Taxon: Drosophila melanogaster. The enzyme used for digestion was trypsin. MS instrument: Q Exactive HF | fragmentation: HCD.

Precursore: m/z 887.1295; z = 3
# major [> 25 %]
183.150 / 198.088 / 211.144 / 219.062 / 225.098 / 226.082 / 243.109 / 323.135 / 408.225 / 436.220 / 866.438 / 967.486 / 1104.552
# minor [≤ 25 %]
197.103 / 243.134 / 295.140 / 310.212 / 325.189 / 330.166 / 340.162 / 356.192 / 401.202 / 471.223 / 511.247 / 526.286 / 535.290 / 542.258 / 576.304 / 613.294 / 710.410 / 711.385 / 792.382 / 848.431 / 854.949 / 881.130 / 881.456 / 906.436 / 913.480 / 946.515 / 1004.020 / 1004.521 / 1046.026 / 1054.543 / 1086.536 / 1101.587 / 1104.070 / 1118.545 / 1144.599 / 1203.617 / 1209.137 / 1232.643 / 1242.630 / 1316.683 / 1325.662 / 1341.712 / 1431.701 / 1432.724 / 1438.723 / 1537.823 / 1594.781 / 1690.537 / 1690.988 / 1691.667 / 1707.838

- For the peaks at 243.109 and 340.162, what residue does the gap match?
  gap=97.053; residue=proline (P); residue mass=97.053

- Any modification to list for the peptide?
  None.

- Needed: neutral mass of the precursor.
  The expression (m/z − 1.00728) × 3 evaluates to 2658.367 Da.

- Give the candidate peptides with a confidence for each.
  QNPLVTDLALYDIVHTPGVAADLSH
Probability: 99%
Runners-up: none found

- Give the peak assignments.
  [(183.150, "internal-PL-CO"), (211.144, "internal-PL"), (225.098, "b2-H2O"), (226.082, "b2-NH3"), (243.109, "b2"), (310.212, "internal-PLV"), (323.135, "b3-NH3"), (325.189, "internal-NPL"), (330.166, "internal-TDL"), (340.162, "b3"), (356.192, "y3"), (401.202, "internal-TDLA"), (436.220, "b4-NH3"), (471.223, "y4"), (526.286, "internal-PLVTD"), (535.290, "b5-NH3"), (542.258, "y5"), (613.294, "y6"), (848.431, "y9-H2O"), (866.438, "y9"), (881.130, "p-H2O+++"), (881.456, "b8"), (946.515, "y18++"), (967.486, "y10"), (1004.020, "y19++"), (1004.521, "y19++ iso1"), (1054.543, "y20++"), (1086.536, "y11-H2O"), (1104.070, "y21++"), (1104.552, "y11"), (1203.617, "y12"), (1209.137, "b23++"), (1316.683, "y13"), (1325.662, "b12-H2O"), (1431.701, "y14"), (1537.823, "b14-H2O"), (1594.781, "y15"), (1707.838, "y16")]

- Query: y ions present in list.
  y3, y4, y5, y6, y9, y10, y11, y12, y13, y14, y15, y16, y18, y19, y20 and y21.

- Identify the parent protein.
  Malate dehydrogenase, mitochondrial (Mdh2, Q9VEB1), residues 46 to 70.

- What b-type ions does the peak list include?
  b2, b3, b8 and b23.

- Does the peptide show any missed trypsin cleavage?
  Zero.